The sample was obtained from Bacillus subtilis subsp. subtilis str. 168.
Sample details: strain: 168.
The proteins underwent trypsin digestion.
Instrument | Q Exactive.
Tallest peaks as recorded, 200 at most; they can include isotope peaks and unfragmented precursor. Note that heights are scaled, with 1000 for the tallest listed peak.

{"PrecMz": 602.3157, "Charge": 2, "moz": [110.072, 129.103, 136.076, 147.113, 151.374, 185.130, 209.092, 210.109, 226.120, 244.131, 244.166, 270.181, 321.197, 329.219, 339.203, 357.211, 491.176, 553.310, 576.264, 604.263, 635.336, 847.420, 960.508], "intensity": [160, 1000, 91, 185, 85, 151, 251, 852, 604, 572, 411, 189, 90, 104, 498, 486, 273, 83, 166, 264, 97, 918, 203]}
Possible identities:
1. DKLPDYDLPK (confidence 99%)
Modifications: none
Precursor mass error: -1.2 ppm
Intensity explained: 74%
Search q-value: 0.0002
From protein: Amidase enhancer (lytB, Q02113)
Protein positions: 216-225
Species: Bacillus subtilis
Residues whose order the peaks leave open: D1-K2, P4-D5, Y6-L8
Fragment assignments:
129.103 y1-H2O
136.076 immonium Y
147.113 y1
226.120 b2-H2O
244.131 b2
244.166 y2
329.219 a3
339.203 b3-H2O
357.211 b3
491.176 int(PDYD)
604.263 int(PDYDL)
635.336 y5
847.420 y7
960.508 y8